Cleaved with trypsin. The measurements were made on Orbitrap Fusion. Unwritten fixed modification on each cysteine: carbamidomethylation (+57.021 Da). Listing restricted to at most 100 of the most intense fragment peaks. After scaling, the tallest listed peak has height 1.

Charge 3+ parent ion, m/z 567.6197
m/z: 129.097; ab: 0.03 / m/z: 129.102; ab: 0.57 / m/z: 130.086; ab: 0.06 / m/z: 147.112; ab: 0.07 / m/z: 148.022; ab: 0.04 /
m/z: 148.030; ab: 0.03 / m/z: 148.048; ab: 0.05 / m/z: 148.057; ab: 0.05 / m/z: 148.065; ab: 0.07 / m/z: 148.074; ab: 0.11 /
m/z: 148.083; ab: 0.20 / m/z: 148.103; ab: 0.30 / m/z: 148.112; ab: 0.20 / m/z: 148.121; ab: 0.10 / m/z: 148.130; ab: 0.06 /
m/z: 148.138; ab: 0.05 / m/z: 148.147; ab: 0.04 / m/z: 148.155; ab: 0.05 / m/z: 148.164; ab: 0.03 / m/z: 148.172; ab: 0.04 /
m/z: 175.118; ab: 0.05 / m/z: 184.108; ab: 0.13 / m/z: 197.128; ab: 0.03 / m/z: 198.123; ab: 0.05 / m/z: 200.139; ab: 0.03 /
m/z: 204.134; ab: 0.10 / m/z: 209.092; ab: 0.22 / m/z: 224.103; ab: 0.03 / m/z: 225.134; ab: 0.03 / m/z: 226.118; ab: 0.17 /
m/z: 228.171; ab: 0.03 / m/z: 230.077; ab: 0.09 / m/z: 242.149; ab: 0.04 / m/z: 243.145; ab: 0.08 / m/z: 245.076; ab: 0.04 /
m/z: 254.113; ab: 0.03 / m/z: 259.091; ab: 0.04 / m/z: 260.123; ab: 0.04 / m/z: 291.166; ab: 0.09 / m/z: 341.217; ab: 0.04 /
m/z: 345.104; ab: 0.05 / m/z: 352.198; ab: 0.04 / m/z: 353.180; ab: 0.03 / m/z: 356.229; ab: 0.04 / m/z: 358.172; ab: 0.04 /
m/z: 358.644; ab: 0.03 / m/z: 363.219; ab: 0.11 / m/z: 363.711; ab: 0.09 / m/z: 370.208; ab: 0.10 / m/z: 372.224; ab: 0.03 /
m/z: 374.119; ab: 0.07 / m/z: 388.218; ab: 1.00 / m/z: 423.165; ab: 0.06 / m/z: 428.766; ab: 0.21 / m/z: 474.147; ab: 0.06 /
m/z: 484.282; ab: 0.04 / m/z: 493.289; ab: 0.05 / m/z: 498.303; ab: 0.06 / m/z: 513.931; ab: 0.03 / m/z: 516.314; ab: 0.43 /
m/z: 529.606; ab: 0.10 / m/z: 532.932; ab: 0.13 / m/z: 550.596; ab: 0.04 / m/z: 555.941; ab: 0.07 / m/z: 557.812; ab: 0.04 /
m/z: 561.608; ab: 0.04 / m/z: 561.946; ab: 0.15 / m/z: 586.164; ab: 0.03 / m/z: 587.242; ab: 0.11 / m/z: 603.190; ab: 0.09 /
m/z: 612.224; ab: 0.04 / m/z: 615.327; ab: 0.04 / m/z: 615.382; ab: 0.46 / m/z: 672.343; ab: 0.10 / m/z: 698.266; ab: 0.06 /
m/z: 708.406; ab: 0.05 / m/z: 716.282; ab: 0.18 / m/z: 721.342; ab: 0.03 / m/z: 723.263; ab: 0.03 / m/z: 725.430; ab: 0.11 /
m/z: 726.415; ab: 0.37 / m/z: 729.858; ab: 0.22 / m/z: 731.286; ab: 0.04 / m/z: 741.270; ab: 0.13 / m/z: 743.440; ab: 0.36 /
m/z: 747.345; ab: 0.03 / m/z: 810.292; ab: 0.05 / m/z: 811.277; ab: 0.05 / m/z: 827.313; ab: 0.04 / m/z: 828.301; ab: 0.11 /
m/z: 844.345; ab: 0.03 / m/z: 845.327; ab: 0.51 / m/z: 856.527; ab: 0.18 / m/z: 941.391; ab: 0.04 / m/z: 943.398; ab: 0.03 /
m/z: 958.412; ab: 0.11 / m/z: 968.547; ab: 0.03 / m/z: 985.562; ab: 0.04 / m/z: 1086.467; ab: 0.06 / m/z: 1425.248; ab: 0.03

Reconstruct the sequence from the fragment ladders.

Precursor (3+) at m/z 567.6197: neutral mass 1699.837 Da.

In the y series, reading runs from the C-terminus and begins at water plus a proton (19.018):
y1 147.112: +128.094 = K
y2 204.134: +57.022 = G
y3 291.166: +87.032 = S
y4 388.218: +97.052 = P
y5 516.314: +128.096 = K
y6 615.382: +99.068 = V
y7 743.440: +128.058 = Q
y8 856.527: +113.087 = L/I
y9 985.562: +129.035 = E
Remaining mass between the last y ion and MH+: 715.28 = an unassigned stretch

The b ions, taken from the N-terminus, build up from a proton (1.007):
b2 243.145: +242.138 = a gap that may be E + L/I, or K + N (this step gives no order)
b3 358.172: +115.027 = D
b5 587.242: +229.070 = a gap that may be D + N (this step gives no order)
b6 716.282: +129.040 = E
b7 845.327: +129.045 = E
b8 958.412: +113.085 = L/I
b9 1086.467: +128.055 = Q

Together the steps give <242.138>D<229.070>EELQVKPSGK, with each open stretch written as its mass. Any L could be I.

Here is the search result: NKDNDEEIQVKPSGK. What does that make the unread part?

NK weighs 242.138, for the gap of 242.138.
ND weighs 229.070, for the gap of 229.070.
The peptide's calculated mass is 1699.838 Da.

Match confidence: 0.99
Assigned peaks: y1-H2O = 129.102, y1-NH3 = 130.086, y1 = 147.112, y2 = 204.134, b2-H2O = 225.134, b2-NH3 = 226.118, internal VK = 228.171, internal DN = 230.077, internal IQ = 242.149, b2 = 243.145, internal DE = 245.076, internal EE = 259.091, y3 = 291.166, internal IQV = 341.217, internal DND = 345.104, internal QVK = 356.229, b3 = 358.172, b6 2+ = 358.644, y7-H2O 2+ = 363.219, y7-NH3 2+ = 363.711, y4-H2O = 370.208, y7 2+ = 372.224, internal DEE = 374.119, y4 = 388.218, b7 2+ = 423.165, y8 2+ = 428.766, internal DNDE = 474.147, y9-H2O 2+ = 484.282, y9 2+ = 493.289, y5-H2O = 498.303, y5 = 516.314, y14 3+ = 529.606, y10 2+ = 557.812, precursor-NH3 3+ = 561.946, b5 = 587.242, y11 2+ = 615.327, y6 = 615.382, y12 2+ = 672.343, b6 = 716.282, y13-NH3 2+ = 721.342, y7-H2O = 725.430, y7-NH3 = 726.415, y13 2+ = 729.858, y7 = 743.440, b7-H2O = 827.313, b7-NH3 = 828.301, b7 = 845.327, y8 = 856.527, b8-NH3 = 941.391, b8 = 958.412, y9-NH3 = 968.547, y9 = 985.562, b9 = 1086.467